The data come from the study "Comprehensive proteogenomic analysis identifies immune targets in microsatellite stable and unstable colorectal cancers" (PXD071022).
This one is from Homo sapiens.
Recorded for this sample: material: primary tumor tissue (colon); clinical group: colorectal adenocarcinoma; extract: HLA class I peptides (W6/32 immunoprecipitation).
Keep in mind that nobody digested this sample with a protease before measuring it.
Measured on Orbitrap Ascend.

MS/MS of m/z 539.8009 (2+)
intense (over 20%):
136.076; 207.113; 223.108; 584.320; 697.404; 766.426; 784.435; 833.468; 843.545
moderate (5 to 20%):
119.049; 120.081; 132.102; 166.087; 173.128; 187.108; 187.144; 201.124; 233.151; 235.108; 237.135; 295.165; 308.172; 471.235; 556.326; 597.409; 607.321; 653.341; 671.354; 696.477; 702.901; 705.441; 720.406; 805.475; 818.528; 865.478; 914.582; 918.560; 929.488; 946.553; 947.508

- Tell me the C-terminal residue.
  L/I, that is, leucine or isoleucine.

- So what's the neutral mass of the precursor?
  1077.587 Da, i.e. (m/z − 1.00728) × 2.

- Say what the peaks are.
  132.102 [y1 +L]; 295.165 [y2 +Y]; 237.135 [b2 +VH]; 308.172 [b3 +A]; 471.235 [b4 +Y]; 584.320 [b5 +I]; 697.404 [b6 +I]; 784.435 [b7 +S]; 947.508 [b8 +Y]; 766.426 [b7-H2O]; 929.488 [b8-H2O]; 556.326 [a5]; 173.128 [internal IS-CO]; 201.124 [internal IS]; 136.076 [immonium Y]

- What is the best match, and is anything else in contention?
  VHAYIISYL
How sure: almost certain, 99%
Likely interfering peptide: YAFVRPVIL (2+, m/z 539.33): 235.108 [b2]; 597.409 [y5]; 696.477 [y6]; 833.468 [b7]; 843.545 [y7]; 914.582 [y8]; 946.553 [b8]